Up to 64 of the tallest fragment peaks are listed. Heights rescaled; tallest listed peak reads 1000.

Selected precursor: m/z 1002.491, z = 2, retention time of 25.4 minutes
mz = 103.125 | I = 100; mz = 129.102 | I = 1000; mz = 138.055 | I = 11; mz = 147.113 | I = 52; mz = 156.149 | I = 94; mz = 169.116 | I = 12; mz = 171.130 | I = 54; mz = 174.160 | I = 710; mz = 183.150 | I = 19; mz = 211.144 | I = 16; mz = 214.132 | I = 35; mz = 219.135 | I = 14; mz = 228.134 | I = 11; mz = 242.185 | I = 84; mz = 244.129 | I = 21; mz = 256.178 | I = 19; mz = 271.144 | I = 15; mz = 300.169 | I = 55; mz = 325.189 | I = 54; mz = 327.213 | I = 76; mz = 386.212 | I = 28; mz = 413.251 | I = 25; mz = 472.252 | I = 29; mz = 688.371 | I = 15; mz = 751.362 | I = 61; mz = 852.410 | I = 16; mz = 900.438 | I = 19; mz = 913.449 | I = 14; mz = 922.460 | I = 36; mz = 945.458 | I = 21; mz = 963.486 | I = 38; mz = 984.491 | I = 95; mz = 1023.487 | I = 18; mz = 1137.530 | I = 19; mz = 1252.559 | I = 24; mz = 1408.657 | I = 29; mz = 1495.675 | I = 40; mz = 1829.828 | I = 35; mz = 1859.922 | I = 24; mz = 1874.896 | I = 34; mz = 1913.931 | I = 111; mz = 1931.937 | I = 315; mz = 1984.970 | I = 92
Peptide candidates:
* PLNLASGVDNGNTPYETNK (0.90)
Modifications: none | Chemical formula: C85H134N24O32 | Calculated monoisotopic mass: 2002.9596 Da | Cleavages seen: 10 of 18 | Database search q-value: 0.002 | Neutral mass: 2002.967 Da | Peptide ends: one end was not made by the enzyme | Order taken from the database: P1-L2, L4-A5, G7-V8, G11-N12, P14-N18
Peak identities:
147.11  y1
751.36  y6
852.41  y7
1023.49  y9
1137.53  y10
1252.56  y11
1408.66  y13
1495.68  y14
211.14  b2
325.19  b3
129.10  y1-H2O
244.13  y2-NH3
945.46  y18-NH3^2+
963.49  b10-H2O
183.15  a2

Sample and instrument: Protease for the digest: trypsin.